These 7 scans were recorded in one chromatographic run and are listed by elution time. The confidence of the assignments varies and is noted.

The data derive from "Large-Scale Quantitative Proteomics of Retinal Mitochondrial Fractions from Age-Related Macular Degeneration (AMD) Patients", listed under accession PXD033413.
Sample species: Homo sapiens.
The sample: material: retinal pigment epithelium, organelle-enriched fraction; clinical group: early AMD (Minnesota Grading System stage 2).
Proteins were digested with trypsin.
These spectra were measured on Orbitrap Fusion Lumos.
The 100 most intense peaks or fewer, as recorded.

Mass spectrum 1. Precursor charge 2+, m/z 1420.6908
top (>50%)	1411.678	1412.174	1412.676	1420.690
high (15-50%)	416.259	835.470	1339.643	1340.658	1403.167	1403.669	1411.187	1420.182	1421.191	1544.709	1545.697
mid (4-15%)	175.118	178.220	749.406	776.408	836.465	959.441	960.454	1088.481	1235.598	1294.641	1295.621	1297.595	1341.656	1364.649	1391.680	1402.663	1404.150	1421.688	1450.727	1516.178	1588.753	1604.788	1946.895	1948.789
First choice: QKGTQLHEANQQLQFENNAEDLQR isolated at M+1
P(correct): 90%
Ions assigned: 175.118 -> y1, 416.259 -> y3, 959.441 -> y8, 1088.481 -> y9, 1235.598 -> b11, 1604.788 -> b14, 776.408 -> b7-NH3, 1411.187 -> precursor-H2O²⁺, 1411.678 -> precursor-NH3²⁺, 1412.174 -> precursor-NH3²⁺+i, 1412.676 -> precursor-NH3²⁺+2i

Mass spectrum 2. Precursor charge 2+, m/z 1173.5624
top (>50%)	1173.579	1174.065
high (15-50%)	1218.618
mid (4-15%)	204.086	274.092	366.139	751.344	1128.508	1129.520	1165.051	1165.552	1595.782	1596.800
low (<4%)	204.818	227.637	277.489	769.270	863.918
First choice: RNEHVDYVDVGGAYVGPTQNR
P(correct): 60%
Alternatives: another sequence or form - 40%
Ions assigned: 1218.618 -> y12, 1595.782 -> y15, 751.344 -> b6, 1128.508 -> b9, 1165.051 -> precursor-NH3²⁺, 1129.520 -> b9+i, 1165.552 -> precursor-NH3²⁺+i

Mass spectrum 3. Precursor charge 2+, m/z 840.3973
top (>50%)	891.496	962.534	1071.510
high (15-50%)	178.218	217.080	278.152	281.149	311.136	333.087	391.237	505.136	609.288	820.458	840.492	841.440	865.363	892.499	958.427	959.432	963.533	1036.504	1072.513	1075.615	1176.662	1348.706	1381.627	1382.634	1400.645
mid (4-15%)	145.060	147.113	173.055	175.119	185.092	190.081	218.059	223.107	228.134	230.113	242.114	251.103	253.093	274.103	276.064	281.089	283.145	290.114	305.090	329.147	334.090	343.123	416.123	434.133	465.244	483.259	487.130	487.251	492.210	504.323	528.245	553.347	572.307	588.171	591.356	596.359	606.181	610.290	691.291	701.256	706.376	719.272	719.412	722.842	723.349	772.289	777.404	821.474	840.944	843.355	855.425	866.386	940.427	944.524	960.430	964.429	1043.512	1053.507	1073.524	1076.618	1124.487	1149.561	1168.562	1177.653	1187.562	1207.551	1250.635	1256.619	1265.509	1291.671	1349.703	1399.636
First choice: TDGSFVVHDIPSGSYV
P(correct): 80%
Alternatives: another sequence or form - 20%
Ions assigned: 281.149 -> y2, 609.288 -> y6, 217.080 -> b2, 274.103 -> b3, 958.427 -> b9, 1071.510 -> b10, 1168.562 -> b11, 1399.636 -> b14, 723.349 -> y14-H2O²⁺, 343.123 -> b4-H2O, 1053.507 -> b10-H2O, 1381.627 -> b14-H2O, 1043.512 -> a10, 242.114 -> int PSG, 329.147 -> int PSGS, 465.244 -> int VHDI, 492.210 -> int PSGSY, 610.290 -> y6+i, 959.432 -> b9+i, 960.430 -> b9+2i, 1072.513 -> b10+i, 1073.524 -> b10+2i, 1382.634 -> b14-H2O+i, 1400.645 -> b14+i

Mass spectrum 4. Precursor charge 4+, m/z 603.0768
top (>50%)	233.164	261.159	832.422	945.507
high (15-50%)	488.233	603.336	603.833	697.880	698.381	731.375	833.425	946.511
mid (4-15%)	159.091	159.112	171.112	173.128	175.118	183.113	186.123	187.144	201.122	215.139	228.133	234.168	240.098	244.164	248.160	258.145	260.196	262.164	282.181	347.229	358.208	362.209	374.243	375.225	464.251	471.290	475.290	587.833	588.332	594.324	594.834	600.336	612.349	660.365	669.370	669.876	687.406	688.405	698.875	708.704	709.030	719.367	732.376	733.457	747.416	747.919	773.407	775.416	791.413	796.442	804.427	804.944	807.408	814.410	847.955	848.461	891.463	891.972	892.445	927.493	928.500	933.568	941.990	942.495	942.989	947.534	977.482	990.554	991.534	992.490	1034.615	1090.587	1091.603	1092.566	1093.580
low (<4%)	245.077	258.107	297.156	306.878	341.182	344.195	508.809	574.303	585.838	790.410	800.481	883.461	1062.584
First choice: ISVAGVTSSNVGYLAH(cam)AIHQVTK
P(correct): 65%
Alternatives: ISVAGVTSSNVGYLAHAIH(cam)QVTK - 5%; another sequence or form - 30%
Positional isomers that this scan does not fully resolve.
Ions assigned (first sequence): 248.160 -> y2, 347.229 -> y3, 475.290 -> y4, 612.349 -> y5, 990.554 -> y8, 587.833 -> y10²⁺, 669.370 -> y11²⁺, 697.880 -> y12²⁺, 747.416 -> y13²⁺, 804.427 -> y14²⁺, 847.955 -> y15²⁺, 891.463 -> y16²⁺, 941.990 -> y17²⁺, 991.534 -> y18²⁺, 201.122 -> b2, 807.408 -> b16²⁺, 594.324 -> y5-H2O, 660.365 -> y11-H2O²⁺, 183.113 -> b2-H2O, 282.181 -> b3-H2O, 173.128 -> a2, 588.332 -> y10²⁺+i, 669.876 -> y11²⁺+i, 698.381 -> y12²⁺+i, 747.919 -> y13²⁺+i, 848.461 -> y15²⁺+i, 891.972 -> y16²⁺+i, 942.495 -> y17²⁺+i, 942.989 -> y17²⁺+2i

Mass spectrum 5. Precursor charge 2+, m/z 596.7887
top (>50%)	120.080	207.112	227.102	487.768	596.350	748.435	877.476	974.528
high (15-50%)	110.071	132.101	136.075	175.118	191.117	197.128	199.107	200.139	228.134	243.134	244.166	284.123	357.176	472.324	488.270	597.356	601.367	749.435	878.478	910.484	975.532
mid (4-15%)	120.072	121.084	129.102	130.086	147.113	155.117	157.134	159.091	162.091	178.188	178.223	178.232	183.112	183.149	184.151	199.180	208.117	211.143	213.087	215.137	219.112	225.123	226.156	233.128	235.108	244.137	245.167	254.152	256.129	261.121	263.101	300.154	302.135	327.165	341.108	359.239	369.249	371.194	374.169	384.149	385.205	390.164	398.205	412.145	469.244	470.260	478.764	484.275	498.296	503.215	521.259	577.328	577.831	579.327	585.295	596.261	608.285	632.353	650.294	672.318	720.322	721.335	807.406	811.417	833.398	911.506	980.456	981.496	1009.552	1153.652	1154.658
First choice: NIEIDSPYEI
P(correct): 85%
Alternatives: another sequence or form - 15%
Ions assigned: 132.101 -> y1, 521.259 -> y4, 608.285 -> y5, 228.134 -> b2, 357.176 -> b3, 470.260 -> b4, 672.318 -> b6, 243.134 -> y2-H2O, 200.139 -> a2, 136.075 -> imm(Y), 244.137 -> y2-H2O+i

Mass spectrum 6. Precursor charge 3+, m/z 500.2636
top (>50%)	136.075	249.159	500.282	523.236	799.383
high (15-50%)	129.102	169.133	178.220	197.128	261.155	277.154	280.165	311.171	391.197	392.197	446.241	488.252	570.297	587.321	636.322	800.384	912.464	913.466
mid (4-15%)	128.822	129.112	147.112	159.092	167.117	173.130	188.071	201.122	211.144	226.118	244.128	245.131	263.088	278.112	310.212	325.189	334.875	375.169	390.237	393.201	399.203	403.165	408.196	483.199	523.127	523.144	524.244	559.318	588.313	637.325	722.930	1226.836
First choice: IYNPVIYIMMNK
P(correct): 99%
Ions assigned: 147.112 -> y1, 261.155 -> y2, 523.236 -> y4, 636.322 -> y5, 799.383 -> y6, 912.464 -> y7, 277.154 -> b2, 391.197 -> b3, 488.252 -> b4, 587.321 -> b5, 129.102 -> y1-H2O, 244.128 -> y2-NH3, 375.169 -> y3-NH3, 570.297 -> b5-NH3, 249.159 -> a2, 169.133 -> int PV-CO, 197.128 -> int PV, 245.131 -> int IM, 263.088 -> int MM, 278.112 -> int YN, 310.212 -> int PVI, 311.171 -> int NPV, 390.237 -> int IYI, 408.196 -> int YIM, 136.075 -> imm(Y), 524.244 -> y4+i, 637.325 -> y5+i, 800.384 -> y6+i, 913.466 -> y7+i

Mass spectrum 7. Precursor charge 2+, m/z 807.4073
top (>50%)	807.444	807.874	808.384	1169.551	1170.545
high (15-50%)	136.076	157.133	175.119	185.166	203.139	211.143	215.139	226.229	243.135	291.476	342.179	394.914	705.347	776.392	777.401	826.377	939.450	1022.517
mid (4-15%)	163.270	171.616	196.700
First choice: LPPFSYAYTELEAI
P(correct): 90%
Ions assigned: 203.139 -> y2, 211.143 -> b2, 705.347 -> b6, 776.392 -> b7, 939.450 -> b8, 1169.551 -> b10, 1022.517 -> b9-H2O, 215.139 -> int EL-CO, 243.135 -> int EL, 342.179 -> int PPF, 136.076 -> imm(Y), 777.401 -> b7+i, 1170.545 -> b10+i